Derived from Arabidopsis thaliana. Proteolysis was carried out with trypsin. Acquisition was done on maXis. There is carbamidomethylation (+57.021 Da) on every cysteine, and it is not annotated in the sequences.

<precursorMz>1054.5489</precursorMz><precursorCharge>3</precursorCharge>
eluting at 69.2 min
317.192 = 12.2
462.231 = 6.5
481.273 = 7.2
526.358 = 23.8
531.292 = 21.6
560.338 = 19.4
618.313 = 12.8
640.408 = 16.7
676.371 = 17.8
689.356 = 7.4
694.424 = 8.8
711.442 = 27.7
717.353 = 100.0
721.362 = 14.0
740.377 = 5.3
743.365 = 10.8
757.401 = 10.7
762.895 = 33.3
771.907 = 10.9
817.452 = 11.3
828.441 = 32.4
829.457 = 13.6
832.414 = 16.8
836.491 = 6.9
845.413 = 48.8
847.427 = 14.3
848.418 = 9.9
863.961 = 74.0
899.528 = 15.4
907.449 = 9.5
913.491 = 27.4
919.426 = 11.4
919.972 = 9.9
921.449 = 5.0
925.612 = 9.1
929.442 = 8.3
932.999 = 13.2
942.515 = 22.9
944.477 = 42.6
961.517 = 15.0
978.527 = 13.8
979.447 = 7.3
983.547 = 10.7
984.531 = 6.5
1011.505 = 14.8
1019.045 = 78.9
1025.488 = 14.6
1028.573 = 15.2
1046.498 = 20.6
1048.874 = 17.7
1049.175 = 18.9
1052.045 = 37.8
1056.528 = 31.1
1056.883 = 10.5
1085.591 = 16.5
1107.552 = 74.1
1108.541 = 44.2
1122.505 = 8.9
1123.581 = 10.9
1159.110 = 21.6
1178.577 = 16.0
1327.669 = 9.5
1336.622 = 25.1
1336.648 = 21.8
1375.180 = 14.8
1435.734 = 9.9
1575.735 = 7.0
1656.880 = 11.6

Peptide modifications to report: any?
The answer is no.

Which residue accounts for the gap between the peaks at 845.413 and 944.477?
The difference is 99.064, which corresponds to valine (V), residue mass 99.068.

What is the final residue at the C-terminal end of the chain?
R, arginine.

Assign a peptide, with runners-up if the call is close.
  VVTLLNASTGENETLLAVGTAYVQGEDVAAR 99%

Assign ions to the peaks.
717.353 [y7], 1107.552 [y10], 845.413 [y8], 944.477 [y9], 711.442 [b7], 526.358 [b5], 1336.648 [y13], 531.292 [y5], 1048.874 [prec-NH3^3], 640.408 [b6], 1085.591 [b11], 1178.577 [y11], 899.528 [b9], 1375.180 [y27^2], 317.192 [y3], 1435.734 [y14], 694.424 [b7-NH3]

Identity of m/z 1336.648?
The peak at m/z 1336.648 belongs to y13, i.e. the last 13 residues (GTAYVQGEDVAAR), charge 1+.

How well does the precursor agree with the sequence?
The calculated m/z comes out at 1054.5490, for an error of -0.1 ppm.

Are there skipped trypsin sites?
Count: 0.